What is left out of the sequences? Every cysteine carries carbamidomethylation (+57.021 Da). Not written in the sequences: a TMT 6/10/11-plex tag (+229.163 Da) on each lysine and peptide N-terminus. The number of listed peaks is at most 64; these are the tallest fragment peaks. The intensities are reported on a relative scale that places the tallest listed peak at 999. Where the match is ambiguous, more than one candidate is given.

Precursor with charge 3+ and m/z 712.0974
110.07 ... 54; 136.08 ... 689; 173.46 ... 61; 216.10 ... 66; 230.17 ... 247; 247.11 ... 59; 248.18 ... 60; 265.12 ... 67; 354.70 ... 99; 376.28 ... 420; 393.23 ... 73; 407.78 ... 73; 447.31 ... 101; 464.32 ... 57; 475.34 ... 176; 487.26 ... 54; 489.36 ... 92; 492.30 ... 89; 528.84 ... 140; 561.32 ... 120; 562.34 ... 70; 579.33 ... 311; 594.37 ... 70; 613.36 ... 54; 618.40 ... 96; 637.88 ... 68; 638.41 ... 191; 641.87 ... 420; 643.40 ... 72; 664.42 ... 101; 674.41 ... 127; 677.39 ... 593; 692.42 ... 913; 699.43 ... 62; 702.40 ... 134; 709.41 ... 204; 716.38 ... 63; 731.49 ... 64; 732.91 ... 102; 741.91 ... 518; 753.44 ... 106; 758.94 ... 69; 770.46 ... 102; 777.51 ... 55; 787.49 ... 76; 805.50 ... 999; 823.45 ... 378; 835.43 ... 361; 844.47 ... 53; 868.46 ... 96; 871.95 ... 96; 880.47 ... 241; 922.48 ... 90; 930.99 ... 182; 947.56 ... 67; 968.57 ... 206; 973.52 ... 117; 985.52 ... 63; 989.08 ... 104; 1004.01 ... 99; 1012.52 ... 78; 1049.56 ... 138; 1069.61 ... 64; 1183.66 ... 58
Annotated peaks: y1 = 376.28, y2 = 489.36, y3 = 618.40, y4 = 731.49, y6 = 947.56, b3 2+ = 407.78, b4 2+ = 464.32, b5 2+ = 528.84, b6 2+ = 594.37, b7 2+ = 637.88, b8 2+ = 702.40, b9 2+ = 758.94, tag ion = 230.17
Suggested sequence: KNLIEMSELEIK (confidence 90%)
Mods: only the fixed ones
Chemical formula: C87[13C]12H171N18[15N]3O27S
Monoisotopic mass: 2133.2688 Da
Error: +0.8 ppm
Intensity explained: 15%
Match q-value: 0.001
From protein: Sorting nexin-5 (SNX5, Q9Y5X3)
Location: 374-385
Species: Homo sapiens
Residues the ladder does not order: K1-L3
Probably mixed in: LATQSNEITIPVTFESR (3+), giving b4 = 643.40, y7 = 835.43, b6 = 844.47, b7 = 973.52, y9 = 1049.56

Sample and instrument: The sample analysed here came from Homo sapiens. Sample details: material: sperm from semen; clinical group: normal. The peptides result from digestion with trypsin. The spectra come from Orbitrap Fusion, and fragmentation was by HCD.